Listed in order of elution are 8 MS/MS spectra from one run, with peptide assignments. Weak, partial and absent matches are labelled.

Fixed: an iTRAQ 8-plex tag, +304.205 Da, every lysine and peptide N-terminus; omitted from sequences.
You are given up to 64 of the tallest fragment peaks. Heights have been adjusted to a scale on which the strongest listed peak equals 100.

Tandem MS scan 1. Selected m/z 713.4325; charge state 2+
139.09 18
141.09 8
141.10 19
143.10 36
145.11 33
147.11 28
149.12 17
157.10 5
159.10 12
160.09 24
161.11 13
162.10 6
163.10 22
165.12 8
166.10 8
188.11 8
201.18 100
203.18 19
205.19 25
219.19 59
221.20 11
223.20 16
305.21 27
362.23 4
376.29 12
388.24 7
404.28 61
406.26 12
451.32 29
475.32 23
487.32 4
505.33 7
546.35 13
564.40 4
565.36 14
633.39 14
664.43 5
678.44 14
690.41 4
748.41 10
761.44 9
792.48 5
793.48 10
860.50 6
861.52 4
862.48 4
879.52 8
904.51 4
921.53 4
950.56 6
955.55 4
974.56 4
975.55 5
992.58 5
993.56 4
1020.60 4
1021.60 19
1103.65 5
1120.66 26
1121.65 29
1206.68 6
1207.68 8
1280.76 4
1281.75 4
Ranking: {"TVQDNLK": 0.85}
Elemental formula: C48[13C]14H108N16[15N]2O19
Protein: Mesothelin-like protein (A0A3Q1EDG4)
Organism: Acanthochromis polyacanthus
Stretches of unproven order: none
Identified fragments:
305.21 tag ion
406.26 b1
451.32 y1
487.32 b2-18
505.33 b2
564.40 y2
633.39 b3
678.44 y3
748.41 b4
793.48 y4
904.51 y5-17
921.53 y5
975.55 b6
1020.60 y6
Another precursor seems to contribute: VAASGAVNK, charge 2, m/z 712.94; its peaks: b2 475.32, b3 546.35, y2 565.36, y3 664.43, b5 690.41, b6 761.44, y5 792.48, y6 879.52, y7 950.56, b8 974.56, y8 1021.60

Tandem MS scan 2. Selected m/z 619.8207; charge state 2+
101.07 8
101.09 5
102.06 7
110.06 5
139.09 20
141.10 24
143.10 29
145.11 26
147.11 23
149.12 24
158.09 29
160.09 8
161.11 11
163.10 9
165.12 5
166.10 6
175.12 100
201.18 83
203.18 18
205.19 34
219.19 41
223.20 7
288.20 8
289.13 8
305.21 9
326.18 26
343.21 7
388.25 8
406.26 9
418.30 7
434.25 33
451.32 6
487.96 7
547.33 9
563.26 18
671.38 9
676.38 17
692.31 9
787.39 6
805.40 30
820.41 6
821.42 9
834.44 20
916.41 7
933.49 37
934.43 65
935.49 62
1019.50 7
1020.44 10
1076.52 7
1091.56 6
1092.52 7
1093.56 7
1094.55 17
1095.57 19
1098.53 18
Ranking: {"EIEEQMR": 0.60}
Identified fragments:
101.07 imm(Q)
102.06 imm(E)
158.09 y1-17
175.12 y1
289.13 y2-17
305.21 tag ion
406.26 a1
434.25 b1
547.33 b2
563.26 y4
676.38 b3
692.31 y5
805.40 y6
933.49 b5

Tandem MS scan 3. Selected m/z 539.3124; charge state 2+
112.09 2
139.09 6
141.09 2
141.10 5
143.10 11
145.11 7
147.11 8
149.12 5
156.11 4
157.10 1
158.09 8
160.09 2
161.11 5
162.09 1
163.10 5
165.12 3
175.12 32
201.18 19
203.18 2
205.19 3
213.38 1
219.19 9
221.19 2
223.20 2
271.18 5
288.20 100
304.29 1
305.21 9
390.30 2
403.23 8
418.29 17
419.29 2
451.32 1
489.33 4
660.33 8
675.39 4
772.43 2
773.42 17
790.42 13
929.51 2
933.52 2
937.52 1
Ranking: {"IAADDIR": 0.70}
Identified fragments:
112.09 imm(R-17)
158.09 y1-17
175.12 y1
271.18 y2-17
288.20 y2
305.21 tag ion
390.30 a1
403.23 y3
418.29 b1
489.33 b2
660.33 y6
675.39 b4
790.42 b5

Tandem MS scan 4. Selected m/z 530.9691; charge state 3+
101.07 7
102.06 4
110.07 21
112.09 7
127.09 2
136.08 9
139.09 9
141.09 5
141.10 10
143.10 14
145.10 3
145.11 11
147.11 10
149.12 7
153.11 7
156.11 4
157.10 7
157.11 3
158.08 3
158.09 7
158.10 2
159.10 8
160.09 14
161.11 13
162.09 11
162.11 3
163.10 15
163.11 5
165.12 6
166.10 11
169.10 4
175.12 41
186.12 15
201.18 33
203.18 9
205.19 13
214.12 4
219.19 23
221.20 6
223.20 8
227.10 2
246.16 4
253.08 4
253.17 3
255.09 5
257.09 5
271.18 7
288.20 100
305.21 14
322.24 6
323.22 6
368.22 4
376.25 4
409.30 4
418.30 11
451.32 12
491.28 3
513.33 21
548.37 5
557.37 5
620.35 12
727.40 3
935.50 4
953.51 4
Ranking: unassigned

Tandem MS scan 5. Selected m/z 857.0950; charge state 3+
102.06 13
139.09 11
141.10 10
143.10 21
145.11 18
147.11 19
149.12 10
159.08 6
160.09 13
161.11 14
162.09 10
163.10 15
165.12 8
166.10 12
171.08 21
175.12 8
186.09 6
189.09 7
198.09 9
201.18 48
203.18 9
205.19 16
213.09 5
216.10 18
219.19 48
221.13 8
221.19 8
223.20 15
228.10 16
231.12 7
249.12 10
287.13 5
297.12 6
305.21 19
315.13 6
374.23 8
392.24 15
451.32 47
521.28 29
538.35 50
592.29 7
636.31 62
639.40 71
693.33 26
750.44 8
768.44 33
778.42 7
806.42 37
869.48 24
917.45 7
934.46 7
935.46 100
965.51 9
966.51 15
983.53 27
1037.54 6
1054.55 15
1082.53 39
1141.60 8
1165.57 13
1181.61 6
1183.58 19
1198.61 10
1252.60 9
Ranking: none found
Several fragments fit a peptide of similar m/z: SENGLEFTSTGSANTETSK, charge 3, m/z 856.76; its peaks: y1 451.32, b2 521.28, y2 538.35, y3 639.40, y4 768.44, y5 869.48, y6 983.53, y8 1141.60, y9 1198.61

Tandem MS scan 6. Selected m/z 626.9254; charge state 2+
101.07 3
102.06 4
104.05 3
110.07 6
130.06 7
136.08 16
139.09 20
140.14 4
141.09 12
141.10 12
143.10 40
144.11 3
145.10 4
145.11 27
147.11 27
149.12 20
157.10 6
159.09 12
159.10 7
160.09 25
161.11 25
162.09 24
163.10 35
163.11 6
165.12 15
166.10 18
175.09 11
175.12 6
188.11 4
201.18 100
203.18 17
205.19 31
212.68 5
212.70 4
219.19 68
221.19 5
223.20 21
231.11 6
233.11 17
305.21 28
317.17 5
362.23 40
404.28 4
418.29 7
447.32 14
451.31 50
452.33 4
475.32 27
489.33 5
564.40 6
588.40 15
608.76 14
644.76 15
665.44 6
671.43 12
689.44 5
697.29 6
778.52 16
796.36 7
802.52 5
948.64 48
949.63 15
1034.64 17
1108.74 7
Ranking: unassigned

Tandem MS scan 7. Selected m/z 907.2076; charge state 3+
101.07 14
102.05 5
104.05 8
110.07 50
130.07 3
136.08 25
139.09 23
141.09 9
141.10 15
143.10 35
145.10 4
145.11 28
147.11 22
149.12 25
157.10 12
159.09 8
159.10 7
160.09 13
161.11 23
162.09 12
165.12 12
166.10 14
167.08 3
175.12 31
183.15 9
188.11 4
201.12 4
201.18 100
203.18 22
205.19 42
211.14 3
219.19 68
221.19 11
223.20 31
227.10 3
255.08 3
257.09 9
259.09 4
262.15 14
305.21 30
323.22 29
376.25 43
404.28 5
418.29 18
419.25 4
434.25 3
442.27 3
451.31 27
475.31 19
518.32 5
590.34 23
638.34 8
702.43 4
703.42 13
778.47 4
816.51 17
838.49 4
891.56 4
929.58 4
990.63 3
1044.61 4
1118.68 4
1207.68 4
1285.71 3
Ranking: no reliable match

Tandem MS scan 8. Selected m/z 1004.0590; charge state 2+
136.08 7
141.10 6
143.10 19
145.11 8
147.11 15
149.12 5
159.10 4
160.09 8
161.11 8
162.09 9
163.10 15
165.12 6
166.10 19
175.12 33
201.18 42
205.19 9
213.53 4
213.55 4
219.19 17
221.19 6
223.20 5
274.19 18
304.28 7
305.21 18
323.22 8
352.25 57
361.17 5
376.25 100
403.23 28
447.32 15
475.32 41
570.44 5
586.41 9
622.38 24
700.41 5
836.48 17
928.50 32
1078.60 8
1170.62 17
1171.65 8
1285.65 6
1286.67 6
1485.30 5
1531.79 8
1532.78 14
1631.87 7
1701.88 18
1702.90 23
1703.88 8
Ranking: unidentified

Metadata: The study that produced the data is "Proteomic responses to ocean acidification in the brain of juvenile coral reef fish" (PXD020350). Sample: Acanthochromis polyacanthus. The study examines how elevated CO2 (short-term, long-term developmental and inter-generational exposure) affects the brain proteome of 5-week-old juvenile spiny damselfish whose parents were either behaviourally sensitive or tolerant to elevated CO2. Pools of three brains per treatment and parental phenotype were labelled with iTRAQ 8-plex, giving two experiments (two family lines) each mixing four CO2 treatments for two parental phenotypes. The enzyme used for digestion was trypsin. The instrument used was Q Exactive HF.